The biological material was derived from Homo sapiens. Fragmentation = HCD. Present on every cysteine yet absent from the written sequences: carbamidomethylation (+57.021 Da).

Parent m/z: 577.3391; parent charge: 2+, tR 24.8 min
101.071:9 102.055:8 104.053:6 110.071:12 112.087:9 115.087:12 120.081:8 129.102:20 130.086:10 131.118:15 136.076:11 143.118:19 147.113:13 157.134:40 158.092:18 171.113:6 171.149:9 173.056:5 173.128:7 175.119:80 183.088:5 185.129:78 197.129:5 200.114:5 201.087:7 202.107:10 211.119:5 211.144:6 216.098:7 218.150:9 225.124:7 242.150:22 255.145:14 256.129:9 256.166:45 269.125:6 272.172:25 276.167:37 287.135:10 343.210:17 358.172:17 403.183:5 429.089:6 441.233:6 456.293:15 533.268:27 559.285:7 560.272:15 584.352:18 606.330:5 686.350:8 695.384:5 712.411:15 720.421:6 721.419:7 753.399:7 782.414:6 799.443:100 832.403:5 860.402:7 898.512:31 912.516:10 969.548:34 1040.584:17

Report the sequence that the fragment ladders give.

Precursor m/z = 577.3391, charge = 2+, neutral mass = 1152.664 Da.

From a start of water plus a proton (19.018), the y ions read from the C-terminal end:
y1 175.119: +156.101 = R
y2 272.172: +97.053 = P
y3 343.210: +71.038 = A
y4 456.293: +113.083 = L/I
y5 584.352: +128.059 = Q
y6 712.411: +128.059 = Q
y7 799.443: +87.032 = S
y8 898.512: +99.069 = V
y9 969.548: +71.036 = A
y10 1040.584: +71.036 = A
Interval from the last y ion to the full peptide (MH+): 113.09 = L/I

b ions, from the N-terminus, starting at a proton (1.007):
b2 185.129: +184.122 = tentatively A + L/I, order unknown
b3 256.166: +71.037 = A

The assignment is LAAVSQQLAPR, and calculation gives its mass as 1152.662 Da. The masses do not tell L from I, so that choice is not read from the ladders.

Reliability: 99%
Fragment annotation: imm(Q) = 101.071, imm(R-NH3) = 112.087, int AV-CO = 143.118, a2 = 157.134, y1-NH3 = 158.092, int AV = 171.113, y1 = 175.119, b2 = 185.129, int SQ = 216.098, int QL = 242.150, y2-NH3 = 255.145, b3 = 256.166, y2 = 272.172, y3 = 343.210, y4 = 456.293, y5 = 584.352, y6-NH3 = 695.384, y6 = 712.411, y7-NH3 = 782.414, y7 = 799.443, y8 = 898.512, y9 = 969.548, y10 = 1040.584